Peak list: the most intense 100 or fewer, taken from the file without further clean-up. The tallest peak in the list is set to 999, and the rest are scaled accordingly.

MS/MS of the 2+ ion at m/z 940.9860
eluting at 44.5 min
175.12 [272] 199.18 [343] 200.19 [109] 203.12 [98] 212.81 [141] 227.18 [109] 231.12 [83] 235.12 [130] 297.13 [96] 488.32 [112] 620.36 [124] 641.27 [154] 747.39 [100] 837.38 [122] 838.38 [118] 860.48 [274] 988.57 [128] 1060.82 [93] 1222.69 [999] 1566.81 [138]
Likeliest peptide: QWQTDPHKLSGDIISR (90%)
Modifications: none | Calculated monoisotopic mass: 1879.9541 Da | Matched intensity: 79% | Cleavages seen: 7 of 15 | Residues whose order the peaks leave open: Q1-W2, Q3-D5, P6-H7, S10-D12, I13-S15
Peak identities: 175.12 [y1]; 199.18 [II-28 internal]; 200.19 [II-28 internal iso1]; 227.18 [II internal]; 235.12 [PH internal]; 297.13 [b2-18]; 488.32 [y4]; 641.27 [b5-18]; 747.39 [y7]; 860.48 [y8]; 988.57 [y9]; 1222.69 [y11]; 1566.81 [y14]

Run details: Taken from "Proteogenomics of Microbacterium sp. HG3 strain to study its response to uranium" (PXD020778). Derived from Microbacterium sp. Protease used: trypsin. The mass spectrometer used for acquisition was Q Exactive HF.